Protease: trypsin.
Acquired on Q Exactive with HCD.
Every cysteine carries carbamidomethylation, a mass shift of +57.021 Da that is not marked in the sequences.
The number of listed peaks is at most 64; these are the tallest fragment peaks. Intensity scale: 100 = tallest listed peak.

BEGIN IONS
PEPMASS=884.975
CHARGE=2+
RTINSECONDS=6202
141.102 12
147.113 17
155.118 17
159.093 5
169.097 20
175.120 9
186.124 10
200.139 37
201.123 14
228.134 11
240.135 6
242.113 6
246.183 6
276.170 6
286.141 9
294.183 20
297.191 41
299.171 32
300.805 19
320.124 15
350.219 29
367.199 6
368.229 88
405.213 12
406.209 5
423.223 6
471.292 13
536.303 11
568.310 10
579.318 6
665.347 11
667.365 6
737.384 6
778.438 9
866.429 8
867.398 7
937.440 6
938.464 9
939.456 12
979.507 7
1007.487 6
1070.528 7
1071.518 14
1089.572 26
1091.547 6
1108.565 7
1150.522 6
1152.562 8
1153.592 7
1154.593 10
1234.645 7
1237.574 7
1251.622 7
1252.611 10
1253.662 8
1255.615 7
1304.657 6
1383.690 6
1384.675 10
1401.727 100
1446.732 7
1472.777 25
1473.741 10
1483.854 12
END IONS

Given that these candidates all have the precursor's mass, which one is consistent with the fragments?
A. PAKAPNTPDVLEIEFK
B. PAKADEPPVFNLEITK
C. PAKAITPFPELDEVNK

Candidate A, PAKAPNTPDVLEIEFK.

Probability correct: 99%
Ions assigned: y12 1401.73, b4 368.23, b3 297.19, internal-AK 200.14, b4-18 350.22, y9 1089.57, y13 1472.78, y2 294.18, b2 169.10, y1 147.11, y3-18 405.21, a2 141.10, y4 536.30, y5 665.35, y12-17 1384.68, y6 778.44, internal-PDVLEI 667.37, y3 423.22, y11 1304.66, y12-18 1383.69, y2-18 276.17, b6 579.32